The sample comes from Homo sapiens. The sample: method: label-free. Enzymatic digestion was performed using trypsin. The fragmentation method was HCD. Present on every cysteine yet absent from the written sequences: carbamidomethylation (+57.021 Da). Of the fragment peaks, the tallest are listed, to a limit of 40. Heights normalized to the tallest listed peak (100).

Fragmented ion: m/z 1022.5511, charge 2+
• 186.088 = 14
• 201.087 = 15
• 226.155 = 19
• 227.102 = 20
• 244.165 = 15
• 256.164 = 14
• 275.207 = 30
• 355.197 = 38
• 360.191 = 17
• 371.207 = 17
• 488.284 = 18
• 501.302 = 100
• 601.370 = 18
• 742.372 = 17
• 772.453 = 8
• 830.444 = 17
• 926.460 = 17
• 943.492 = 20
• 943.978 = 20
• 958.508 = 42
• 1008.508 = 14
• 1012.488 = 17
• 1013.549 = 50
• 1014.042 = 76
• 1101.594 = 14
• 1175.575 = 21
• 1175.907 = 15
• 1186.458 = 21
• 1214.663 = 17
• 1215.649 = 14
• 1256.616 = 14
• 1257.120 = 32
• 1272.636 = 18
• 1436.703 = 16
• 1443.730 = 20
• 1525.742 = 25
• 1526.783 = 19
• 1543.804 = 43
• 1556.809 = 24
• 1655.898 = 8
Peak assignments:
275.207,y2 +KK
501.302,y4 +PE
772.453,y7 +ASL
1101.594,y10 +EAE
1214.663,y11 +L
1443.730,y13 +ND
1556.809,y14 +L
1655.898,y15 +V
958.508,y17++ +PY
226.155,b2 +KP
488.284,b4 +YV
601.370,b5 +L
830.444,b7 +ND
1272.636,b11
1543.804,b14 +ASL
371.207,b3-H2O
1526.783,b14-NH3
1013.549,parent-H2O++
1014.042,parent-NH3++
201.087,int(EA)
227.102,int(PE)
355.197,int(PEK)
360.191,int(PYV)
Candidate: KPYVLNDLEAEASLPEKK
Assignment confidence: confident
Other possibilities: none found
Modifications: none
Mass error: -0.6 ppm
Intensity explained: 68%
Protein: Nucleolar protein 16 (NOP16, Q9Y3C1)
Location: 90-107
Protein's organism: Homo sapiens
Order not shown by the fragments: N6-D7, E9-E11, A12-L14, P15-E16